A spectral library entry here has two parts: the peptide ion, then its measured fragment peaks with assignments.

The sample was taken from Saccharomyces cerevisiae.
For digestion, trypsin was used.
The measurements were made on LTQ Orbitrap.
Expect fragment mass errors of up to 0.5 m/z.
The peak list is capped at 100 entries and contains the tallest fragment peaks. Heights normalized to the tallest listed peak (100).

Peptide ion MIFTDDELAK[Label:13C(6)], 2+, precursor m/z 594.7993
(172.16,2) / (217.11,15) (a2+) / (245.04,13) (b2+) / (347.24,1) / (392.24,4) (b3+)
(463.87,2) / (472.77,5) (y8++) / (493.18,2) (b4+) / (529.43,1) / (563.10,1)
(572.40,1) / (576.54,6) / (577.43,1) / (578.58,1) / (579.55,1)
(581.45,3) (y5+) / (585.02,4) / (585.76,24) (prec-H2O++) / (586.48,3) / (696.46,6) (y6+)
(796.85,5) / (797.48,12) (y7+) / (926.52,3) (y8-H2O+) / (942.65,1) / (944.40,100) (y8+)
(971.21,2) / (1042.38,2) / (1057.49,3) (y9+)
Estimated probability: 99%

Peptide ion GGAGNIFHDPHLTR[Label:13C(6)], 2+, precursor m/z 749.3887
(228.20,2) / (260.32,2) / (263.12,1) / (276.17,1) / (277.25,1)
(286.29,2) / (340.23,1) / (359.38,6) / (373.38,3) / (374.35,3)
(376.12,2) / (391.23,39) / (392.31,5) / (395.21,2) / (440.38,1)
(441.52,2) / (445.36,1) / (452.61,1) / (453.38,6) (b6-NH3+) / (454.27,1) (b6-NH3+ isotope)
(459.45,2) / (462.36,1) / (473.08,5) / (490.23,23) / (491.37,3)
(522.44,6) / (532.47,1) / (558.30,4) / (572.18,2) / (575.42,3)
(582.40,3) / (586.27,5) / (589.48,1) / (600.10,5) / (601.16,2)
(603.35,7) / (611.46,2) / (612.54,1) / (619.13,1) / (629.37,100) (y5+)
(630.54,18) (y5+ isotope) / (635.50,1) / (638.74,1) / (656.90,4) (y11++) / (657.73,3)
(669.67,2) / (673.67,2) / (674.48,2) / (692.80,6) / (695.58,1)
(697.29,7) / (698.12,1) / (705.13,2) / (706.48,4) / (707.61,2)
(713.50,2) / (714.56,4) / (715.62,3) / (717.75,1) / (718.78,2)
(719.41,5) / (720.09,2) / (721.32,2) / (722.59,3) / (725.44,3)
(726.43,3) / (727.41,5) (y6-NH3+) / (728.65,9) / (729.76,2) / (731.27,12)
(732.42,42) / (733.41,6) / (734.45,4) / (735.49,2) / (736.20,7) (b8-H2O+)
(736.95,7) / (737.92,7) / (738.83,5) / (739.87,4) / (740.76,16)
(741.70,3) / (773.19,2) / (812.32,1) / (831.31,2) / (851.41,3) (b9-H2O+)
(852.46,4) (b9-NH3+) / (853.60,2) (b9-NH3+ isotope) / (869.38,48) (b9+) / (870.42,18) (b9+ isotope) / (871.54,3)
(881.54,13) (y7+) / (882.67,3) (y7+ isotope) / (957.11,2) / (1028.47,17) (y8+) / (1029.58,8) (y8+ isotope)
(1030.82,2) / (1103.60,2) / (1141.77,2) / (1222.78,2) / (1223.80,1)
Estimated probability: 99%

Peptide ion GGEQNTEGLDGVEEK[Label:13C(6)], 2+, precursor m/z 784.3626
(246.20,5) / (276.29,5) / (375.29,14) / (387.21,23) / (405.35,17)
(486.24,9) (b5+) / (491.98,5) / (552.28,8) / (561.44,38) / (569.31,7) (b6-H2O+)
(570.42,14) / (587.44,7) (b6+) / (589.28,6) / (602.30,8) / (612.36,7)
(621.55,15) / (645.38,5) / (653.96,19) / (662.14,6) / (662.93,16) (y12++)
(676.31,53) / (681.35,9) / (697.41,6) / (698.40,24) (b7-H2O+) / (699.36,21)
(701.80,10) / (704.62,5) / (705.64,7) / (709.51,6) / (711.52,6)
(712.37,5) / (716.27,13) (b7+) / (718.51,5) / (727.43,7) (y13++) / (730.91,5)
(734.38,11) / (735.12,8) / (739.31,8) / (740.45,12) / (741.63,6)
(743.66,8) / (746.64,10) / (747.49,11) / (748.34,8) / (752.58,14)
(753.59,9) / (755.21,6) (b8-H2O+) / (756.45,5) / (757.44,11) / (758.14,15)
(761.58,10) / (762.28,59) / (765.42,35) / (766.26,73) / (767.03,99)
(768.43,61) / (769.86,61) / (771.21,10) / (772.10,16) / (774.57,23)
(775.45,12) / (796.26,5) / (805.50,14) / (827.53,6) / (851.45,7)
(852.36,100) (y8+) / (853.32,6) (y8+ isotope) / (869.48,10) (b9-NH3+) / (871.62,7) / (874.52,19)
(875.59,9) / (892.56,9) / (917.53,6) / (963.49,11) (y9-H2O+) / (973.86,13)
(974.77,10) / (980.93,12) / (981.66,28) (y9+) / (989.64,11) / (1007.40,14)
(1009.58,12) / (1022.61,6) / (1039.57,7) / (1046.64,6) / (1058.04,10)
(1067.22,25) / (1082.47,30) (y10+) / (1127.46,7) / (1145.02,8) / (1145.64,16)
(1146.49,8) / (1162.84,5) / (1163.56,28) / (1178.64,11) (y11-H2O+) / (1196.63,33) (y11+)
(1241.47,11) / (1242.49,6) / (1274.64,9) / (1403.51,5) / (1421.66,7)
Estimated probability: 99%

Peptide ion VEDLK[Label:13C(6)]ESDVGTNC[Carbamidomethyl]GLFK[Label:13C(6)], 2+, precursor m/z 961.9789
(314.13,5) / (344.31,9) (b3+) / (376.80,5) / (383.19,5) / (386.13,8)
(418.48,8) / (470.67,9) (y4+) / (472.56,8) / (479.30,9) / (520.29,5)
(522.72,7) / (533.52,5) / (543.33,5) / (547.06,7) / (552.71,5)
(559.37,7) / (561.25,5) / (577.25,10) / (584.16,6) / (585.49,11)
(591.46,19) (b5+) / (616.27,7) / (618.70,6) / (630.39,5) (y5+) / (637.22,8)
(660.42,6) / (690.28,12) / (701.57,6) / (702.49,7) (b6-H2O+) / (708.28,5)
(717.62,9) / (729.02,6) / (730.42,5) / (731.14,17) / (739.48,9)
(740.37,5) / (744.56,6) (y6+) / (755.17,10) / (757.66,6) / (761.57,8)
(765.66,6) / (781.38,33) / (790.52,39) (y14++ or b7-NH3+) / (792.00,11) / (796.62,8)
(798.35,7) / (805.34,8) / (819.58,6) / (822.13,8) / (829.62,5)
(832.44,14) / (833.54,6) / (839.26,12) / (845.54,13) (y7+) / (847.98,35) (y15++)
(853.93,5) / (855.50,13) / (862.26,8) / (870.71,6) / (871.67,7)
(874.55,7) / (875.29,5) / (880.22,6) / (885.63,8) (y8-NH3+) / (901.29,7)
(902.48,70) (y8+) / (903.59,21) (y8+ isotope) / (904.71,17) / (906.96,6) / (922.48,41) (b8+)
(927.18,5) / (940.39,24) / (943.57,100) / (944.48,30) / (945.33,14)
(947.83,5) / (1001.55,62) (y9+) / (1002.36,9) (y9+ isotope) / (1021.61,31) (b9+) / (1022.57,7) (b9+ isotope)
(1078.74,9) (b10+) / (1116.77,10) (y10+) / (1179.45,6) / (1188.61,8) / (1203.19,17)
(1203.86,63) (y11+) / (1218.74,8) / (1314.56,14) / (1315.81,7) / (1331.95,12)
(1332.76,57) (y12+) / (1442.72,9) / (1460.25,8) / (1461.03,20) / (1505.93,8)
(1612.23,9) / (1629.53,7) / (1648.96,9) / (1756.74,6) / (1758.97,6)
Estimated probability: 99%